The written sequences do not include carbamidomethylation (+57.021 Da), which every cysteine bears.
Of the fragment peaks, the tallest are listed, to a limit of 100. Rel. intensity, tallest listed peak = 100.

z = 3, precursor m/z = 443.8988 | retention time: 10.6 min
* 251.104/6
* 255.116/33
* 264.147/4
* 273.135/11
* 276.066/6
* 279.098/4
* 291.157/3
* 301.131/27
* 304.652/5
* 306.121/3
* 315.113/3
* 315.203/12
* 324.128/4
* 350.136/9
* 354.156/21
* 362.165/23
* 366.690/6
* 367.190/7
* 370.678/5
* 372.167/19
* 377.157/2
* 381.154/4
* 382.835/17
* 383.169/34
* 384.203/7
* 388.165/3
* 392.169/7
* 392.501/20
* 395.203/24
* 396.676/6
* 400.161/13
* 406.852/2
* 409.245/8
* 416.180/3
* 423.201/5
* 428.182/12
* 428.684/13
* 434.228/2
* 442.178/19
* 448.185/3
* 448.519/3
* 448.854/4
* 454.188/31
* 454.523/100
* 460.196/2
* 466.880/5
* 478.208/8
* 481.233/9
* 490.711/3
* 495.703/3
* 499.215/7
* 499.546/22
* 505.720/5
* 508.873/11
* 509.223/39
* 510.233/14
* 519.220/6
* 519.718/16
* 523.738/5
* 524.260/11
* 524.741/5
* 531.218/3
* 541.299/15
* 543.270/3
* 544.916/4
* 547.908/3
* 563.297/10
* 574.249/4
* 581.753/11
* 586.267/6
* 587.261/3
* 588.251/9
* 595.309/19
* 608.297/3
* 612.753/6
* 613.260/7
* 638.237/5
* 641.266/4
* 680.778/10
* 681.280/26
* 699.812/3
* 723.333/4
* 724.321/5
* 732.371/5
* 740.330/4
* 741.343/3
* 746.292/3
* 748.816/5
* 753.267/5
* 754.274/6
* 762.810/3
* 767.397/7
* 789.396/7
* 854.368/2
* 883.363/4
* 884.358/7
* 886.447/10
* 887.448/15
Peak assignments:
315.203 y3 +PAK
541.299 y5 +PE
767.397 y7 +PE
384.203 y7^2+
395.203 b4
563.297 b6 +PA
789.396 b8 +PE
886.447 b9 +P
Candidate: HSVAPAPEPEPAK
ID confidence: 90%
Could also be: none in contention
Elemental formula: C59H92N16O19
Monoisotopic mass: 1328.6725 Da
Precursor mass error: +1.6 ppm
Explained intensity: 9%
Organism: Myxococcus xanthus
Order not shown by the fragments: H1-A4, P5-A6, P7-E8, P11-K13

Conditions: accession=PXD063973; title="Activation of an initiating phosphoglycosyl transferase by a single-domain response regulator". This sample is of Myxococcus xanthus DK 1622 origin. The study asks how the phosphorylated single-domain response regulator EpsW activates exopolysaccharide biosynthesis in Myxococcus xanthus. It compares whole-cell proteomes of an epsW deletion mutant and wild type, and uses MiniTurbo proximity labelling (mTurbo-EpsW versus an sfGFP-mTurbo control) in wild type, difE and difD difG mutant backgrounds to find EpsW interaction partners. The sample: strain: DK1622 background; material: cells. Protease: trypsin. Instrument: Orbitrap Exploris 480; fragmentation: HCD.